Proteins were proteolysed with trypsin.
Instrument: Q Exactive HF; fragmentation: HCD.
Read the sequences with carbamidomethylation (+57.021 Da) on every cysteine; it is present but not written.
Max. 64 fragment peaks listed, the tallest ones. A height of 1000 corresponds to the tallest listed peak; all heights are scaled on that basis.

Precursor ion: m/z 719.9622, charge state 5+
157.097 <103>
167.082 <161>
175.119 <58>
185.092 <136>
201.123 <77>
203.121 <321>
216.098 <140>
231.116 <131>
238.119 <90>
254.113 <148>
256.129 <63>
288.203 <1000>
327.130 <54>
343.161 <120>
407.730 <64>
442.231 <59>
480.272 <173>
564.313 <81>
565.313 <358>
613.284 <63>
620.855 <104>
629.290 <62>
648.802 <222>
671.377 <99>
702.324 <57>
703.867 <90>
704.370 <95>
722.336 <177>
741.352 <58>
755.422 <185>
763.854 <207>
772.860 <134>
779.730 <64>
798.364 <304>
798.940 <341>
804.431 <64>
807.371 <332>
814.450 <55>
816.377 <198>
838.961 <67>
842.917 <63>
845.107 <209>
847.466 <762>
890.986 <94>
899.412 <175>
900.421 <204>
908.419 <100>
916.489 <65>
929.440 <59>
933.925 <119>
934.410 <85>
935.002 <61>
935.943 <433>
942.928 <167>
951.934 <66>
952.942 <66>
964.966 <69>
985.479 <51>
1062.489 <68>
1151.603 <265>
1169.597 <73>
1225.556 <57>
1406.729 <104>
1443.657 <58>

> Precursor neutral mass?
From (m/z − 1.00728) × 5 we get 3594.775 Da.

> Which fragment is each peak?
ion	m/z
int. SP-CO	157.097
int. SP-H2O	167.082
y1	175.119
int. SP	185.092
a2	201.123
int. PSA-H2O	238.119
int. PSA	256.129
y2	288.203
b3	343.161
y7(2+)	407.730
b4	442.231
y13(3+)	480.272
y10(2+)	564.313
y16(3+)	565.313
b11(2+)	613.284
y11(2+)	620.855
b12(2+)	648.802
y12(2+)	671.377
b13(2+)	722.336
y14(2+)	755.422
b14-H2O(2+)	763.854
b14(2+)	772.860
y15(2+)	798.940
b15-H2O(2+)	807.371
y7	814.450
b15(2+)	816.377
y16(2+)	847.466
y17(2+)	890.986
b17-H2O(2+)	899.412
b17(2+)	908.419
b18-H2O(2+)	942.928
b18(2+)	951.934
b10	1062.489
b11	1225.556
b13	1443.657

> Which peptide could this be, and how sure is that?
DINVHASTSHYAFTSPSSPSAPTLVVDRPTGDIR
Reliability: almost certain, 99%

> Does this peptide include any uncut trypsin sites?
No, none.

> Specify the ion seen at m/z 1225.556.
Peak at m/z 1225.556, assigned b11: the first 11 residues (DINVHASTSHY), charge 1+.

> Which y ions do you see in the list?
y1, y2, y7, y10, y11, y12, y13, y14, y15, y16 and y17.

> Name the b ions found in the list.
b3, b4, b10, b11, b12, b13, b14, b15, b17 and b18.